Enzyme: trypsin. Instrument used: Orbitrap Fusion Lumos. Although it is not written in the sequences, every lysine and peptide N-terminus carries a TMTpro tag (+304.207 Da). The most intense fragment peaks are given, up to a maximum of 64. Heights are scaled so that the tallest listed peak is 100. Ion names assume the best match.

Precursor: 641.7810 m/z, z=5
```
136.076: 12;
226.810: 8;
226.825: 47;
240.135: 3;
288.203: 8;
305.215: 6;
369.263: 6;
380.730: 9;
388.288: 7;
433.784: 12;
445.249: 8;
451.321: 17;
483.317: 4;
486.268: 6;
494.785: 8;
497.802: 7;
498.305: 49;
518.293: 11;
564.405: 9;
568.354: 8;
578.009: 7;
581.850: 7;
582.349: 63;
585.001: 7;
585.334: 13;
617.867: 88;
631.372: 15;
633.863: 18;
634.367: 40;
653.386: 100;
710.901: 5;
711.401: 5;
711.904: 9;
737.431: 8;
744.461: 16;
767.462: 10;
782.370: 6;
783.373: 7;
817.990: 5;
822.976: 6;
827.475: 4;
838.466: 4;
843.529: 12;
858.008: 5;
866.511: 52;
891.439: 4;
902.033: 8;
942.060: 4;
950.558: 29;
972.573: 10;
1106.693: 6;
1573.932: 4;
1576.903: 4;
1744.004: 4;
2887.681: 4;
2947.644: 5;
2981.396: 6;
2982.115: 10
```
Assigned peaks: 240.14 = PAA internal, 288.20 = y2, 305.22 = whole tag, 369.26 = b1²⁺, 433.78 = b2²⁺, 498.31 = b3²⁺, 518.29 = y4, 578.01 = y12³⁺, 582.35 = b5²⁺, 617.87 = b6²⁺, 631.37 = y5, 653.39 = b7²⁺, 737.43 = b9²⁺, 744.46 = y6, 767.46 = y10²⁺, 817.99 = y11²⁺, 827.48 = b11-H2O²⁺, 843.53 = y7, 866.51 = y12²⁺, 902.03 = y13²⁺, 950.56 = y14²⁺, 972.57 = y8
Interpretation: KEEPAAAPAPTKEEVLLTEIR
Match confidence: 99%
Modifications: only the fixed ones | Chemical formula: C125[13C]21H245N29[15N]6O43 | Theoretical neutral mass: 3203.8587 Da | Mass error: +3.1 ppm | Intensity explained: 61% | Cleavages seen: 16 of 20 | Stretches of unproven order: P4-A5, K12-E13, T18-E19, I20-R21